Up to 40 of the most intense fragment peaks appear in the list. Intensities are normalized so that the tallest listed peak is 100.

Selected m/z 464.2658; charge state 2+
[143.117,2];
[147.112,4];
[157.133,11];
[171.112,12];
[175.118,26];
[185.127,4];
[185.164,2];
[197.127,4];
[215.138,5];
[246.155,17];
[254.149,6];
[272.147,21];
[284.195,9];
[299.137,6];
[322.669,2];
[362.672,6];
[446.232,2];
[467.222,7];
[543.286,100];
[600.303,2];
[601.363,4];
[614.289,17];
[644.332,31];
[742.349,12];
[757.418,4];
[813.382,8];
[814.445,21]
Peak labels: 175.12 [y1]; 246.16 [y2]; 446.23 [y4]; 543.29 [y5]; 272.15 [y5++]; 644.33 [y6]; 322.67 [y6++]; 757.42 [y7]; 814.45 [y8]; 171.11 [b2]; 284.20 [b3]; 143.12 [a2]; 197.13 [int LT-H2O]; 215.14 [int LT]
Proposed peptide: LGLTPAEAR
Posterior probability: 99%
Cleavages seen: 7 of 8
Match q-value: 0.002
Residues the ladder does not order: A6-E7

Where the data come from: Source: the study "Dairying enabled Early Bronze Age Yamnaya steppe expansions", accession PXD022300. Experimental condition: organism: Homo sapiens; material: dental calculus (ancient). The digest was prepared with trypsin. The data come from Q Exactive HF.